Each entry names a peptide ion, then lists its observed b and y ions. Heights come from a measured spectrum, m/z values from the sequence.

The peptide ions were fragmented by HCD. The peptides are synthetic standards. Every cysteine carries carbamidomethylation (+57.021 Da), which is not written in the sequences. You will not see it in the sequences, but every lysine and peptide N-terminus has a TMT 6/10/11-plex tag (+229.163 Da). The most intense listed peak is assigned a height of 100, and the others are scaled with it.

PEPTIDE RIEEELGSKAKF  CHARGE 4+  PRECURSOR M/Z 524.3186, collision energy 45
166.086	24	y1
250.181	28	b2++
314.703	12	b3++
379.224	29	b4++
443.745	53	b5++
500.287	13	b6++
500.964	8	b9+++
519.839	25	y5++
523.344	52	y2
524.643	13	b10+++
528.798	15	b7++
548.350	100	y6++
594.381	58	y3
604.892	41	y7++
669.413	15	y8++
750.943	9	b9++
757.441	10	b4
786.461	17	b10++
798.456	11	y10++
886.483	27	b5
1143.621	15	b8

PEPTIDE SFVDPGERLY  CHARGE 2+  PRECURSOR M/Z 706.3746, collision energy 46
182.081	3	y1
295.165	3	y2
317.202	39	b1
451.266	15	y3
464.271	47	b2
563.339	21	b3
637.330	3	y5
678.366	75	b4
734.383	100	y6
832.440	5	b6
961.483	1	b7

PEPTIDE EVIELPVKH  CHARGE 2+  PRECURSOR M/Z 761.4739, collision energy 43
156.077	30	y1
359.213	78	b1
458.281	62	b2
513.335	26	y2
571.365	41	b3
612.403	5	y3
683.939	2	b8++
700.408	100	b4
709.456	36	y4
813.492	36	b5
822.540	6	y5
910.545	5	b6
951.582	3	y6
1009.613	4	b7

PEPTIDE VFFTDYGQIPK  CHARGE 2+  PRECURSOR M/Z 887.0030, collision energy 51
329.239	100	b1
376.276	26	y1
473.328	45	y2
476.307	48	b2
623.375	16	b3
724.423	5	b4
839.450	31	b5
1002.513	2	b6
1059.535	3	b7

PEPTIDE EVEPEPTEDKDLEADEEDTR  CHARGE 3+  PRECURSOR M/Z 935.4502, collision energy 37
175.119	11	y1
276.167	100	y2
359.213	31	b1
391.194	5	y3
458.281	19	b2
520.236	5	y4
587.324	42	b3
649.279	19	y5
684.377	3	b4
764.306	2	y6
775.381	16	y11++
806.927	2	b10++
813.419	17	b5
832.894	3	y12++
835.343	7	y7
864.441	13	b11++
897.416	1	y13++
920.983	2	b12++
964.385	3	y8
985.504	5	b13++
996.466	12	y15++
1021.023	1	b14++
1077.469	11	y9
1109.513	9	y17++
1140.562	2	b8
1143.057	1	b16++
1174.035	1	y18++
1192.496	2	y10
1207.579	1	b17++
1223.569	1	y19++
1255.589	5	b9
1265.092	7	b18++
1315.616	2	b19++

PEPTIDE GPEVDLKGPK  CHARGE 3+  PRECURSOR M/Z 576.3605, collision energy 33
287.192	8	b1
376.276	2	y1
444.308	4	y4++
473.328	5	y2
500.850	100	y5++
513.287	5	b3
530.350	10	y3
558.363	4	y6++
599.366	13	b7++
607.897	7	y7++
612.355	2	b4
627.877	5	b8++
720.945	7	y9++
727.382	22	b5

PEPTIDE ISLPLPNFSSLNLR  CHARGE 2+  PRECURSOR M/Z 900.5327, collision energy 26
175.119	9	y1
288.203	1	y2
343.254	48	b1
402.246	2	y3
430.286	25	b2
524.283	1	y9++
543.370	100	b3
602.362	2	y5
629.351	3	y11++
640.423	3	b4
685.893	2	y12++
689.394	3	y6
753.507	34	b5
836.462	2	y7
950.505	1	y8
964.603	3	b7
1047.558	28	y9
1111.671	3	b8
1198.703	2	b9
1257.695	84	y11
1285.735	1	b10
1370.779	9	y12
1398.819	2	b11
1457.811	30	y13
1512.862	2	b12

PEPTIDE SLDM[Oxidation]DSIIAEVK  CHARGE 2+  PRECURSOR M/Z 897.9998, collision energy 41
317.202	59	b1
376.276	83	y1
430.286	23	b2
475.344	53	y2
545.313	100	b3
604.387	28	y3
675.424	45	y4
692.349	2	b4
788.508	28	y5
807.376	9	b5
894.408	8	b6
901.592	10	y6
988.624	20	y7
1007.492	6	b7
1103.651	7	y8
1120.576	3	b8

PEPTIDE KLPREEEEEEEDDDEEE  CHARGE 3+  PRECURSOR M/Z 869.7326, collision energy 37
148.060	50	y1
277.103	7	y2
294.218	6	b1++
350.760	9	b2++
477.337	6	b4++
541.858	13	b5++
587.428	31	b1
606.379	22	b6++
670.901	38	b7++
700.512	13	b2
735.422	41	b8++
799.943	86	b9++
864.464	76	b10++
928.986	32	b11++
986.499	57	b12++
1044.013	53	b13++
1101.526	100	b14++
1166.047	12	b15++

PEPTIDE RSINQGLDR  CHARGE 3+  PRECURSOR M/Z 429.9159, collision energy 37
175.119	100	y1
193.639	10	b1++
237.155	8	b2++
290.146	19	y2
293.697	3	b3++
350.719	11	b4++
403.230	12	y3
414.748	16	b5++
443.259	35	b6++
460.251	41	y4
473.303	10	b2
499.801	7	b7++
557.314	37	b8++
586.387	6	b3
588.310	14	y5
700.430	8	b4
702.353	16	y6
815.437	7	y7
885.510	11	b6
902.469	10	y8

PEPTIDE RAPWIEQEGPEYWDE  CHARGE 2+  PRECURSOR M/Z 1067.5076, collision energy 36
148.060	4	y1
263.087	7	y2
386.271	25	b1
449.167	4	y3
457.308	11	b2
555.817	15	b7++
620.338	22	b8++
648.849	33	b9++
697.375	14	b10++
740.440	14	b4
761.896	100	b11++
843.428	23	b12++
853.525	13	b5
982.567	20	b6
993.981	14	b14++
1110.626	8	b7
1239.668	10	b8
1296.690	10	b9
1522.785	6	b11

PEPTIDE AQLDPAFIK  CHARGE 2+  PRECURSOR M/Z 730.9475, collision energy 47
301.207	100	b1
376.276	60	y1
429.266	96	b2
489.360	22	y2
542.350	21	b3
636.428	18	y3
657.377	83	b4
707.465	8	y4
754.430	6	b5
804.518	25	y5
825.467	9	b6
919.545	2	y6
972.535	2	b7